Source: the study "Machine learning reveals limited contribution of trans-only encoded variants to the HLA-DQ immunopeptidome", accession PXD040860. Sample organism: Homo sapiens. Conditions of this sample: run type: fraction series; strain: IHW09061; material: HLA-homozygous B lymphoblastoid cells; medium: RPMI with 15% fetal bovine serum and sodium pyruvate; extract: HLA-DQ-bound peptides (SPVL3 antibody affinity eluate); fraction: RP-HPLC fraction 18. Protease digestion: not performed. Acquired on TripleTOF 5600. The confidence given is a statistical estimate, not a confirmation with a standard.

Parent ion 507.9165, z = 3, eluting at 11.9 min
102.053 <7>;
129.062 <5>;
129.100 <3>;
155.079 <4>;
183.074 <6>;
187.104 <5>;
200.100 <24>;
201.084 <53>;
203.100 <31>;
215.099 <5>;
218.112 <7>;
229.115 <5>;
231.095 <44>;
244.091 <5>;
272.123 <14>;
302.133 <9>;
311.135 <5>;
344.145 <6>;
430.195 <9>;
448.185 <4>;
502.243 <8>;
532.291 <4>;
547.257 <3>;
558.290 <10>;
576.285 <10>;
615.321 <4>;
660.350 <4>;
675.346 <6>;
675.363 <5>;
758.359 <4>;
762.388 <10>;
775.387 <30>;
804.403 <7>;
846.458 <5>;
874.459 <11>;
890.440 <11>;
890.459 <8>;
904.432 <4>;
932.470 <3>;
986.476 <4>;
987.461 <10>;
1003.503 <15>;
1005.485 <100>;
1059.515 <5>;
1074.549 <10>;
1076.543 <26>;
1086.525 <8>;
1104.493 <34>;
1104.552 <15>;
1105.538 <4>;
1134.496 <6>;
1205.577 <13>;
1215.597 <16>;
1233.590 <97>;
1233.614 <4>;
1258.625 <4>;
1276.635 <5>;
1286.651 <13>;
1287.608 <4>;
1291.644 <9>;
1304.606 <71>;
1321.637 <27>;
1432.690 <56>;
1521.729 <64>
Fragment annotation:
1005.485,b9
1233.590,b11
1304.606,b12
1521.729,p
1432.690,b13
201.084,y2-NH3
231.095,b2
203.100,a2
1076.543,a10
1215.597,b11-H2O
1104.552,b10
272.123,y3-NH3
1286.651,b12-H2O
1205.577,a11
890.440,b8
987.461,b9-H2O
1074.549,y10-H2O
558.290,b5
762.388,b7
302.133,b3
430.195,b4
1291.644,y12
502.243,p-NH3+++
1086.525,b10-H2O
218.112,y2
102.053,imm. E
344.145,int. DVE
244.091,int. QD
1276.635,a12
615.321,b6
448.185,int. GFQD
1287.608,b12-NH3
1105.538,b10 13C
Likeliest peptide: TEAQKGFQDVEAQA (99%)
PTMs: none | Formula: C64H100N18O25 | Calculated monoisotopic mass: 1520.7107 Da | Error: +11.1 ppm | Intensity explained: 74% | Source protein: Bone marrow stromal antigen 2 (BST2, Q10589) | Protein positions: 75-88 | Protein's organism: Homo sapiens | Precursor neutral mass: 1520.728 Da | Stretches of unproven order: T1-E2